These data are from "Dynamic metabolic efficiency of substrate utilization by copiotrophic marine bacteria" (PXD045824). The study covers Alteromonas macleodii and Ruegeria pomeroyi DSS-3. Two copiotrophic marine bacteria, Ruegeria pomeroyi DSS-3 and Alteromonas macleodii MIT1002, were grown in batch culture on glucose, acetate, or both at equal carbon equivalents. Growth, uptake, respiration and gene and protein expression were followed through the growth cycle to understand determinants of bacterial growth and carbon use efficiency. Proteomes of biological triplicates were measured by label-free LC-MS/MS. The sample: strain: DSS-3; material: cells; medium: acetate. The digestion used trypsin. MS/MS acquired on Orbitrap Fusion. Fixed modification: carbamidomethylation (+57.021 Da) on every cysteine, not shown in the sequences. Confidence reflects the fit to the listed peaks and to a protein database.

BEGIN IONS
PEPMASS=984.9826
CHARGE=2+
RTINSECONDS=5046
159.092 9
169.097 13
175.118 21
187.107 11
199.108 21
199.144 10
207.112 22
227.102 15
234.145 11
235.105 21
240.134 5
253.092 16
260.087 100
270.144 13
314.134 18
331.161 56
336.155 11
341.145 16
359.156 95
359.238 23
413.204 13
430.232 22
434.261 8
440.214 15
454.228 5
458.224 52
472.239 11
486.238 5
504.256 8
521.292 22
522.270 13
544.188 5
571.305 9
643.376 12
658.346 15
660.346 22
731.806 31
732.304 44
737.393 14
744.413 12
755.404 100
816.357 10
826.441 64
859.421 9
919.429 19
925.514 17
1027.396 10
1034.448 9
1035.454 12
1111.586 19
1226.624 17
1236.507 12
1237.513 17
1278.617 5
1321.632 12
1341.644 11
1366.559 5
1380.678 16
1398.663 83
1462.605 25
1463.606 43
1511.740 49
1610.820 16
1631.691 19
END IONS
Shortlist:
1) SGDVVLGDDWVAPHSTVSK (prob. 99%)
Modified residues: none; Elemental formula: C86H133N23O30; Calculated mass: 1967.9589 Da; Explained intensity: 60%; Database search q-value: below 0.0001; Protein: histidine kinase (chvG, Q5LVJ0); Organism: Ruegeria pomeroyi
Peak assignments: imm(W) at 159.092, int. AP at 169.097, int. VS at 187.107, int. VV at 199.144, y2 at 234.145, b3 at 260.087, a4 at 331.161, b4-H2O at 341.145, b4 at 359.156, a5 at 430.232, y4 at 434.261, b5-H2O at 440.214, b5 at 458.224, y5 at 521.292, int. PHSTV at 522.270, b6 at 571.305, y6 at 658.346, y7-H2O at 737.393, y7 at 755.404, y8 at 826.441, y9 at 925.514, y10 at 1111.586, y11 at 1226.624, y12 at 1341.644, y13 at 1398.663, y14 at 1511.740, y15 at 1610.820
Likely also present: AYTPAPESDDGSDWDAIR (2+), giving y1 at 175.118, b3 at 336.155, y3 at 359.238, y5 at 660.346, y8 at 919.429, y9 at 1034.448, y11 at 1236.507, y13 at 1462.605